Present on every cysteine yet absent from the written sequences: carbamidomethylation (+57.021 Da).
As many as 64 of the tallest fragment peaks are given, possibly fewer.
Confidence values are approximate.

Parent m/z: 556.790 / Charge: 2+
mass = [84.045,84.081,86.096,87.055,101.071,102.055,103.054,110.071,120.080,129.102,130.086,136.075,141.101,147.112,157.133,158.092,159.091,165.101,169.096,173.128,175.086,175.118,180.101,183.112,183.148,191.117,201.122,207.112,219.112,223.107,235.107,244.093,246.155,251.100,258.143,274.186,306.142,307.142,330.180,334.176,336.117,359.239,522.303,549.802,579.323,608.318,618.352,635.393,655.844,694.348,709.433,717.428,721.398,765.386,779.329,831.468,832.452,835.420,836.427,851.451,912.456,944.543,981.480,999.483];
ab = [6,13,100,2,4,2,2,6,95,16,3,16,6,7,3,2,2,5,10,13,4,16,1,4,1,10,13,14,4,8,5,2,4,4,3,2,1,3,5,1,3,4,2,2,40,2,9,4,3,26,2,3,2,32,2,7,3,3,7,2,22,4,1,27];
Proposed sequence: ISFADGYLAR
Reliability: firm
Formula: C51H77N13O15
Bonds covered: 9 of 9
Protein: YME1 (MEDL_1413, A0A8S3PPS5)
Neutral mass: 1111.565 Da
Residues the ladder does not order: none
Peaks accounted for: y1 at 175.118, y2 at 246.155, y3 at 359.239, y4 at 522.303, y5 at 579.323, y6 at 694.348, y7 at 765.386, y8 at 912.456, y9 at 999.483, b2 at 201.122, y1-NH3 at 158.092, y9-H2O at 981.480, b2-H2O at 183.112, b3-H2O at 330.180, a2 at 173.128, int(FA-CO) at 191.117, int(SF-CO) at 207.112, int(FA) at 219.112, int(SF) at 235.107, int(ADG) at 244.093, int(SFA) at 306.142, int(GYL) at 334.176, int(DGY) at 336.117, immonium L/I at 86.096, immonium F at 120.080, immonium Y at 136.075

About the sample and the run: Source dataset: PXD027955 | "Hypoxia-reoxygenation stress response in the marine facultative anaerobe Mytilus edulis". Sample species: Mytilus edulis. Recorded for this sample: material: digestive gland mitochondria; extract: phosphoprotein enrichment; treatment: hypoxia-reoxygenation (10 min anoxia, 15 min reoxygenation). Peptides were generated by digestion with trypsin. The data come from Q Exactive.